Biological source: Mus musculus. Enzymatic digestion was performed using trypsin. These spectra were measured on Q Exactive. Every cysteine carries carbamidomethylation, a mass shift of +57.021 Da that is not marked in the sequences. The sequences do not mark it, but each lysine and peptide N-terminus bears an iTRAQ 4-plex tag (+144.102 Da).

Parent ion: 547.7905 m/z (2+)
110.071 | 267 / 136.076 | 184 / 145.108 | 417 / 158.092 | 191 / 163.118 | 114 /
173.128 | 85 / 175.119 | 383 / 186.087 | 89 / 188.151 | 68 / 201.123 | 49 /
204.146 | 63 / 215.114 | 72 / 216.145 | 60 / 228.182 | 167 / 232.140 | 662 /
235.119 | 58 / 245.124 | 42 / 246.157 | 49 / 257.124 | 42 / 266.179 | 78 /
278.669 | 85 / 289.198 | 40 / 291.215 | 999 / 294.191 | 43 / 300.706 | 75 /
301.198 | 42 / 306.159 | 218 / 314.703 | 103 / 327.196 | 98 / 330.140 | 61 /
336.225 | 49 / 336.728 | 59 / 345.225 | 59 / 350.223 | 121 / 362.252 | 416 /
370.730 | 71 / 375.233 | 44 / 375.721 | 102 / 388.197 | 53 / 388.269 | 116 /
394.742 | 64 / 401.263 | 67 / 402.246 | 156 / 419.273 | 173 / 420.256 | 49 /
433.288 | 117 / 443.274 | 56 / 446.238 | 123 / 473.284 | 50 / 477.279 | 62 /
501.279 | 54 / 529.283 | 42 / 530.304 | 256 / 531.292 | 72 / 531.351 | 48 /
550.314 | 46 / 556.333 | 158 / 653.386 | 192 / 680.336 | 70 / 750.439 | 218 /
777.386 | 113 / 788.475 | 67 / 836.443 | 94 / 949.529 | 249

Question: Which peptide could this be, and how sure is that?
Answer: NEMVGEK 0.95

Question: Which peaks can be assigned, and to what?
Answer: tag ion at 145.11, y1 at 291.22, b2 at 388.20, y2-H2O at 402.25, y2 at 420.26, y3 at 477.28, y6 at 836.44

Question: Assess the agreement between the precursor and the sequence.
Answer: m/z (calc) = 547.7913; error = -1.5 ppm.

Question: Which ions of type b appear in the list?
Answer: b2.

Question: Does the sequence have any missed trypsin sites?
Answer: The peptide contains none.

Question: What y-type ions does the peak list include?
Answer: y1, y2, y3 and y6.